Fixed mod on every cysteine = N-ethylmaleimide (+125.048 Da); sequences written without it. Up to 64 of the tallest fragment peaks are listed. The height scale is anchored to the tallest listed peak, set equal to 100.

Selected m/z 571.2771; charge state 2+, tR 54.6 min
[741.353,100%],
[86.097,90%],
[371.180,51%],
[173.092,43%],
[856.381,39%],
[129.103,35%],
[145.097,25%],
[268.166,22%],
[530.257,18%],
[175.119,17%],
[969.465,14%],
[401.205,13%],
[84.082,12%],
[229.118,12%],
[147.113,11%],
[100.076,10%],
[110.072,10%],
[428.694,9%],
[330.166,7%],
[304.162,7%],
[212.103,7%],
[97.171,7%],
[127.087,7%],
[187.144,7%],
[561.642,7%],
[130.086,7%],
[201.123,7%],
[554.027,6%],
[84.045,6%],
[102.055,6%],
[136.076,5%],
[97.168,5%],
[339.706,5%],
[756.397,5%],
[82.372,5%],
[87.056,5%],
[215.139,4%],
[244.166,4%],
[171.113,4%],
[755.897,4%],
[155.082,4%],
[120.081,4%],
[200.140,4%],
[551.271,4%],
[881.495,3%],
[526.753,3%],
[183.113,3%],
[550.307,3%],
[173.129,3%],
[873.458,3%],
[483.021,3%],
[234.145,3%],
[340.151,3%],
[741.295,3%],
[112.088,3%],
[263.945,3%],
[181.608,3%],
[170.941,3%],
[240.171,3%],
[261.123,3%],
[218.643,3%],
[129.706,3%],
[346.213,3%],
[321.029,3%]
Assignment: ATIDPNPEQ(deam)R
Est. probability: 0.99
PTMs: deamidation on Q9; Theoretical neutral mass: 1140.5411 Da; Error: -1.3 ppm; Backbone bonds with an ion: 6 of 9; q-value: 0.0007; Protein match: GH01576p (msk, Q86NK4); Protein positions: 12-21; Species: Drosophila melanogaster
Assigned peaks:
[741.353,100%] <y6>,
[86.097,90%] <imm(L/I)>,
[371.180,51%] <y6^2>,
[173.092,43%] <b2>,
[856.381,39%] <y7>,
[129.103,35%] <none>,
[145.097,25%] <a2>,
[268.166,22%] <b3-H2O>,
[530.257,18%] <y4>,
[175.119,17%] <y1>,
[969.465,14%] <y8>,
[401.205,13%] <b4>,
[84.082,12%] <none>,
[229.118,12%] <ID internal>,
[147.113,11%] <none>,
[100.076,10%] <none>,
[110.072,10%] <none>,
[428.694,9%] <y7^2>,
[330.166,7%] <TID internal>,
[304.162,7%] <y2>,
[212.103,7%] <PN internal>,
[97.171,7%] <none>,
[127.087,7%] <none>,
[187.144,7%] <TI-CO internal>,
[561.642,7%] <none>,
[130.086,7%] <none>,
[201.123,7%] <ID-CO internal>,
[554.027,6%] <none>,
[84.045,6%] <imm(E-H2O)>,
[102.055,6%] <imm(E)>,
[136.076,5%] <none>,
[97.168,5%] <none>,
[339.706,5%] <none>,
[756.397,5%] <none>,
[82.372,5%] <none>,
[87.056,5%] <imm(N)>,
[215.139,4%] <TI internal>,
[244.166,4%] <none>,
[171.113,4%] <none>,
[755.897,4%] <none>,
[155.082,4%] <b2-H2O>,
[120.081,4%] <none>,
[200.140,4%] <none>,
[551.271,4%] <none>,
[881.495,3%] <none>,
[526.753,3%] <y9-H2O^2>,
[183.113,3%] <none>,
[550.307,3%] <none>,
[173.129,3%] <none>,
[873.458,3%] <none>,
[483.021,3%] <none>,
[234.145,3%] <none>,
[340.151,3%] <none>,
[741.295,3%] <none>,
[112.088,3%] <imm(R-NH3)>,
[263.945,3%] <none>,
[181.608,3%] <none>,
[170.941,3%] <none>,
[240.171,3%] <none>,
[261.123,3%] <none>,
[218.643,3%] <none>,
[129.706,3%] <none>,
[346.213,3%] <none>,
[321.029,3%] <none>

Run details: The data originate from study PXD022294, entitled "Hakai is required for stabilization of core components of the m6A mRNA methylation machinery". The specimen is from Drosophila melanogaster. Sample details: strain: S2R+; material: cells; genotype: control knockdown (lacZ dsRNA). Protease for the digest: trypsin. The fragmentation method was HCD, and the measurements were made on Q Exactive Plus.